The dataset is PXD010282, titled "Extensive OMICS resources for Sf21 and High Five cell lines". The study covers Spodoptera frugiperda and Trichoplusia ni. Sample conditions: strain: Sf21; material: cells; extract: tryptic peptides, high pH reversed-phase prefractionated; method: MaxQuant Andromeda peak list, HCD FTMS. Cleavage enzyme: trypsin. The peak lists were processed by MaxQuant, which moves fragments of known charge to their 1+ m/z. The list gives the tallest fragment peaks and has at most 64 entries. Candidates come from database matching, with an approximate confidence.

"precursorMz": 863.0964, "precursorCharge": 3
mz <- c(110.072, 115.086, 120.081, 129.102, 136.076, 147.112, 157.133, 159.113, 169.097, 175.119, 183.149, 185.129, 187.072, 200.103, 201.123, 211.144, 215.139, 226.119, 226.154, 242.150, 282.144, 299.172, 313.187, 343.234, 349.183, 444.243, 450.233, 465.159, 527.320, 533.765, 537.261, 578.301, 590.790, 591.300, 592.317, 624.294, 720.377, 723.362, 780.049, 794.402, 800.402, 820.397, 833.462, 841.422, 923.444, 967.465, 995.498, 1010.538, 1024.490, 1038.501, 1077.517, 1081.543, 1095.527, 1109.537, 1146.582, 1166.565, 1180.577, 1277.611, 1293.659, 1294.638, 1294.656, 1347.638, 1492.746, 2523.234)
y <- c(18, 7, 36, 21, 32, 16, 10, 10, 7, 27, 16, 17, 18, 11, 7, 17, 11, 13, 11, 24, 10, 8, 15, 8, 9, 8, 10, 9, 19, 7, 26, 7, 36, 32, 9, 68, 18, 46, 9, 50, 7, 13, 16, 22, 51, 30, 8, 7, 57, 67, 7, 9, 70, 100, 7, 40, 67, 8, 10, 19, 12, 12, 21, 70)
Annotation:
175.119	y1 +R
349.183	y3 +SS
450.233	y4 +T
537.261	y5 +S
624.294	y6 +S
723.362	y7 +V
794.402	y8 +A
923.444	y9 +E
1024.490	y10 +T
1095.527	y11 +A
1166.565	y12 +A
820.397	b7
967.465	b8 +F
1038.501	b9 +A
1109.537	b10 +A
1180.577	b11 +A
590.790	b11²⁺
1293.659	b12 +L
1492.746	b14 +QA
1077.517	y11-H2O
1081.543	a10
157.133	int(AL-CO)
183.149	int(PI-CO)
185.129	int(AL)
200.103	int(QA)
211.144	int(PI)
215.139	int(IT)
242.150	int(LQ)
313.187	int(ALQ)
110.072	Imm-H
120.081	Imm-F
1294.656	b12+i
Match: NPITHEQFAAALQAATEAVSSTSSR
Probability correct: 99%
Modifications: none
Formula: C109H175N33O40
Error: -0.0 ppm
Explained intensity: 68%
Measured neutral mass: 2586.267 Da
Residues whose order the peaks leave open: N1-Q7